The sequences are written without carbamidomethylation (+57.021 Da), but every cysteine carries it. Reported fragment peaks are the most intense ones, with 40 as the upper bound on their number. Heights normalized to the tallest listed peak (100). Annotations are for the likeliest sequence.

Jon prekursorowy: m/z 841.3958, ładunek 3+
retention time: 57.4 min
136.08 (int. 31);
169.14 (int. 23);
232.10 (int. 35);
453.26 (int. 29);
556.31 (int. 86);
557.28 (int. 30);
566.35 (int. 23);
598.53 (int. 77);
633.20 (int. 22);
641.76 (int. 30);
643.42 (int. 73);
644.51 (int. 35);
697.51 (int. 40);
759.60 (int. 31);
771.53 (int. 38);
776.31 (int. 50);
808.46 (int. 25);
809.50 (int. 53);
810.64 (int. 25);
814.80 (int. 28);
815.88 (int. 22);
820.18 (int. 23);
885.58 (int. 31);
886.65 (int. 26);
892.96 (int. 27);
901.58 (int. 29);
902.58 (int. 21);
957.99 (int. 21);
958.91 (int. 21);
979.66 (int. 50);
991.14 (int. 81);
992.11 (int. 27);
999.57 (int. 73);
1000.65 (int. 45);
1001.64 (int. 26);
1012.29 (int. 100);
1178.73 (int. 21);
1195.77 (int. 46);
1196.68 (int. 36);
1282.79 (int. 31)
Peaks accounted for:
136.08: Y immonium
232.10: y_2
556.31: y_6
557.28: y_6 isotope
598.53: y_12 2+
641.76: y_13 2+
643.42: y_7
644.51: y_7 isotope
771.53: y_8
808.46: b_7 or y_16 2+
885.58: y_9
999.57: y_10
1000.65: y_10 isotope
1178.73: y_12-NH3
1195.77: y_12
1196.68: y_12 isotope
1282.79: y_13
Peptide call: LNDGTM[Oxidation]CVAYVSPVNNQSPAGVGR
Posterior probability: 90%
Mods: oxidation on M6 | Chemical formula: C104H168N32O37S2 | Calculated monoisotopic mass: 2521.1690 Da | Precursor mass error: -1.3 ppm | Share of listed intensity explained: 48% | Cleavages seen: 8 of 23 | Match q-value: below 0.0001 | From protein: Protein kinase (TGME49_231070, S8F667) | Protein's organism: Toxoplasma gondii | Neutral mass: 2521.166 Da | Residues whose order the peaks leave open: L1-V11, P13-V14, P19-V22, G23-R24

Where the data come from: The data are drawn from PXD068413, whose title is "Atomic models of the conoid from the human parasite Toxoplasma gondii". Species sampled: Toxoplasma gondii. Digested with trypsin. Spectrometer: Orbitrap Eclipse. Fragment masses are of low resolution, good to about 0.5 m/z.